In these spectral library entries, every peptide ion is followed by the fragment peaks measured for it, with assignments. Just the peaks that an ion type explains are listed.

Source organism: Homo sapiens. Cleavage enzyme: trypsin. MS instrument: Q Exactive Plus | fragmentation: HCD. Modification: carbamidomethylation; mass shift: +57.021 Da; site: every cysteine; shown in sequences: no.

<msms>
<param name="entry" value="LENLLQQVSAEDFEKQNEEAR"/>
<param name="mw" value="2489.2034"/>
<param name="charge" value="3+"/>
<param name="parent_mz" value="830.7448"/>
<peak_mz>200.139 215.139 227.175 228.134 242.150 243.134 244.093 246.156 257.124 341.217 357.176 370.209 375.198 442.265 452.251 453.233 470.259 618.284 633.293 733.334 746.340 776.843 826.379 874.435 881.401 881.904 890.414 890.914 945.431 945.927 954.440 1003.474 1010.980 1011.484 1067.528 1124.541 1150.546 1265.585 1394.619 1395.617 1552.682 1651.767</peak_mz>
<intensity>30 41 7 35 11 51 9 23 8 11 100 6 8 22 6 6 37 9 6 6 10 53 31 19 18 30 32 43 11 68 48 11 55 92 11 11 21 7 8 9 30 10</intensity>
<annotation>"internal-NL-CO" "a2+" "internal-LL" "internal-NL" "internal-LQ" "b2+" "internal-EN" "y2+" "internal-QQ" "internal-NLL" "b3+" "internal-LQQ" "y3+" "a4+" "b4-H2O+" "b4-NH3+" "b4+" "y5+" "y10++" "y12++" "y6+" "y13++" "y14++" "y7+" "y15-H2O++" "y15-NH3++" "y15++" "y15++ 13C" "y16-H2O++" "y16-NH3++" "y16++" "y8+" "y17++" "y17++ 13C" "y18++" "y19++" "y9+" "y10+" "y11+" "y11+ 13C" "y13+" "y14+"</annotation>
</msms>
Confidence in the match: confident, 99%

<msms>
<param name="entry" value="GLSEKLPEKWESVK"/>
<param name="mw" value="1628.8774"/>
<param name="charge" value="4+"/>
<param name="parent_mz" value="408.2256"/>
<peak_mz>129.102 130.086 143.118 147.113 159.091 171.112 240.134 333.213 355.197 444.243 458.255 462.257 487.263 501.764 622.355 648.334 776.431 905.468 1002.521</peak_mz>
<intensity>92 18 100 27 10 13 8 8 3 6 11 8 3 12 2 17 6 2 9</intensity>
<annotation>"y1-H2O+" "y1-NH3+" "a2+" "y1+" "immonium W" "b2+" "b3-H2O+" "y3+" "internal-PEK" "y4-H2O+" "y11+++" "y4+" "y12+++" "y8++" "y10++" "y5+" "y6+" "y7+" "y8+"</annotation>
</msms>
Confidence in the match: confident, 99%